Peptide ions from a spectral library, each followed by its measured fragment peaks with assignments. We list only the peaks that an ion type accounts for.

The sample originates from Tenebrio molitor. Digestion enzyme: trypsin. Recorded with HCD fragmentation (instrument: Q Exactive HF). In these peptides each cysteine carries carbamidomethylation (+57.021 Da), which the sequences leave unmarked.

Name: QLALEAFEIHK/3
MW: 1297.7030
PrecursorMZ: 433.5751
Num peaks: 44
110.071 32 imm H
120.081 100 imm F
129.102 40 y1-H2O
130.087 16 y1-NH3
147.113 25 y1
157.133 35 internal LA-CO
173.092 5 internal EA-CO
185.128 18 internal LA
191.118 8 internal AF-CO
201.087 5 internal EA
214.155 10 a2
215.139 11 internal LE-CO
219.113 4 internal AF
224.139 10 b2-H2O
225.122 7 b2-NH3
242.150 5 b2
243.133 10 internal LE
249.124 6 internal FE-CO
251.150 16 internal IH
266.160 15 y2-H2O
277.118 7 internal FE
284.171 33 y2
295.176 19 b3-H2O
296.161 4 b3-NH3
313.186 5 b3
314.171 5 internal ALE
337.187 7 y5 2+
348.154 4 internal EAF
362.184 4 internal EIH-H2O
380.193 8 internal EIH
397.256 14 y3
408.259 18 b4-H2O
428.219 12 y7-H2O 2+
437.227 4 y7 2+
493.766 4 y8 2+
508.290 9 y4-H2O
526.300 18 y4
537.303 23 b5-H2O
608.340 13 b6-H2O
655.355 4 y5-H2O
673.368 19 y5
744.405 21 y6
855.434 7 y7-H2O
873.445 13 y7
Assignment confidence: 99%

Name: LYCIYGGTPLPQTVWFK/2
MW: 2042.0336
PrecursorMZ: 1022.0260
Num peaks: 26
120.081 59 imm F
129.102 49 y1-H2O
130.086 13 y1-NH3
133.043 52 imm C(cam)
136.076 63 imm Y
147.113 28 y1
159.092 21 imm W
216.098 13 internal GGT
249.159 27 a2
277.153 34 b2
294.181 22 y2
309.156 10 internal PQT-H2O
327.166 12 internal PQT
426.235 12 internal PQTV
437.184 100 b3
480.262 30 y3
550.270 10 b4
579.331 10 y4
636.375 9 internal PLPQTV
680.379 12 y5
905.488 63 y7
1115.624 48 y9
1216.651 8 y10
1273.688 11 y11
1330.718 26 y12
1493.766 25 y13
Assignment confidence: 99%

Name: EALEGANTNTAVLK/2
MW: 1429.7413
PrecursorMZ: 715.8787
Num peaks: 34
129.102 33 y1-H2O
130.087 12 y1-NH3
147.113 29 y1
157.134 6 internal AL-CO
173.092 27 a2
183.076 16 b2-H2O
185.129 6 internal AL
187.071 3 internal EG
201.087 83 b2
215.139 18 internal LE-CO
216.098 5 internal NT
242.185 4 y2-H2O
243.134 31 internal LE
258.110 6 internal EGA
260.197 27 y2
296.161 27 b3-H2O
300.155 13 internal LEG
314.171 23 b3
359.265 11 y3
425.201 4 b4-H2O
430.302 10 y4
443.212 5 b4
482.223 6 b5-H2O
531.350 10 y5
645.395 13 y6
746.441 18 y7
843.463 8 y8-NH3
860.484 36 y8
931.523 20 y9
971.521 13 y10-NH3
988.543 100 y10
1099.574 9 y11-H2O
1117.586 43 y11
1230.672 7 y12
Assignment confidence: 99%

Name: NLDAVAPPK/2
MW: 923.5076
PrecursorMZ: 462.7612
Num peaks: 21
129.102 25 y1-H2O
130.086 4 y1-NH3
147.113 8 y1
200.140 75 a2
211.108 6 b2-NH3
226.155 4 y2-H2O
228.134 17 b2
244.166 19 y2
286.139 7 internal DAV
323.208 5 y3-H2O
326.135 2 b3-NH3
341.219 100 y3
343.161 5 b3
357.175 4 internal DAVA
397.170 2 b4-NH3
412.255 22 y4
414.198 2 b4
511.324 4 y5
582.366 11 y6
679.372 2 y7-H2O
697.389 31 y7
Assignment confidence: 99%

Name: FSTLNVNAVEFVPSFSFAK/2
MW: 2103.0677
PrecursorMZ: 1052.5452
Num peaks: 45
120.081 33 imm F
129.102 25 y1-H2O
130.086 5 y1-NH3
147.113 10 y1
169.133 7 internal VP-CO
185.092 5 internal PS
186.123 8 internal NV-CO
187.144 7 internal TL-CO
197.128 5 internal VP
201.123 11 y2-NH3
214.119 9 internal NV
215.139 9 internal TL
217.097 5 b2-H2O
228.134 11 internal LN
229.117 17 internal VE
235.106 5 b2
285.155 9 internal VNA
311.171 5 internal TLN-H2O
318.144 27 b3-H2O
327.202 5 internal LNV
329.182 7 internal TLN
336.156 6 b3
365.220 8 y3
399.198 6 internal NVNA
431.227 5 b4-H2O
452.251 14 y4
546.256 10 b5-NH3
563.279 6 b5
599.323 10 y5
637.295 7 internal PSFSFA
645.329 5 b6-NH3
662.352 9 b6
765.392 7 y7-H2O
783.403 100 y7
830.402 5 b8-NH3
847.421 5 b8
882.475 13 y8
1029.535 12 y9
1140.563 5 y10-H2O
1158.581 19 y10
1257.645 16 y11
1328.688 10 y12
1425.701 5 y13-NH3
1442.733 14 y13
1541.784 5 y14
Assignment confidence: 99%